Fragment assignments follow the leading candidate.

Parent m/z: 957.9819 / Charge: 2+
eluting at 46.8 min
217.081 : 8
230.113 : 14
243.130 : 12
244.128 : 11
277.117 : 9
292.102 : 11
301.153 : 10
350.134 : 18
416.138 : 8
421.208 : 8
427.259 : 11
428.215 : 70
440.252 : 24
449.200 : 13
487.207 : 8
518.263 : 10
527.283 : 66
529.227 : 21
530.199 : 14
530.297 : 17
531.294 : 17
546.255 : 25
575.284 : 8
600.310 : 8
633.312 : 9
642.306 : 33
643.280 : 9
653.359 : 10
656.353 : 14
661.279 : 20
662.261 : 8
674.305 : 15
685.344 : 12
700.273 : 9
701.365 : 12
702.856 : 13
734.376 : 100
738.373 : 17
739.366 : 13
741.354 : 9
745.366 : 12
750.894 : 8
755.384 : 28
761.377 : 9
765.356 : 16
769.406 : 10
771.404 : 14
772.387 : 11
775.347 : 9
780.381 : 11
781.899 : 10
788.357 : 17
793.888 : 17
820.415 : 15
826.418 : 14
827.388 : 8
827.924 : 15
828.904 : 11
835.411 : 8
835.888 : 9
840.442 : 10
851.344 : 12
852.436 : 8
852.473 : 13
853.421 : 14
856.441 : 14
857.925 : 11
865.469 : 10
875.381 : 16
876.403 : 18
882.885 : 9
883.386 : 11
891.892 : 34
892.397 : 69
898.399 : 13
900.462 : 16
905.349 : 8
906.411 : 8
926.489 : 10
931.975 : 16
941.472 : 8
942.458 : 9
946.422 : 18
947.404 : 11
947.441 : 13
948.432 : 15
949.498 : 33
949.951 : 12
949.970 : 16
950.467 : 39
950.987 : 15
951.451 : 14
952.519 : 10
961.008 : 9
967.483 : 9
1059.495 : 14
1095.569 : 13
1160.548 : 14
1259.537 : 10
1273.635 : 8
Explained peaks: 674.305 y6, 788.357 y7 +N, 875.381 y8 +S, 946.422 y9 +A, 1059.495 y10 +L, 1160.548 y11 +T, 1273.635 y12 +I, 416.138 b4, 529.227 b5 +L, 642.306 b6 +I, 755.384 b7 +I, 856.441 b8 +T, 685.344 y13-NH3++, 738.373 b7-NH3
ID: GDNELIITLASNPSAEDR [highly likely]
Mods: none
Calculated monoisotopic mass: 1913.9330 Da
Backbone bonds with an ion: 9 of 17
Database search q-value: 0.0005
Precursor neutral mass: 1913.949 Da
Order taken from the database: G1-E4, P13-R18

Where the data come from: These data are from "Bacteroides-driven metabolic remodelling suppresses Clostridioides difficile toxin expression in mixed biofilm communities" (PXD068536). Source organism: Phocaeicola dorei CL02T00C15. Sample conditions: strain: CL02T00C15; medium: SAB+ broth. Peptides were produced with trypsin as the protease. Analysis was carried out on timsTOF Pro.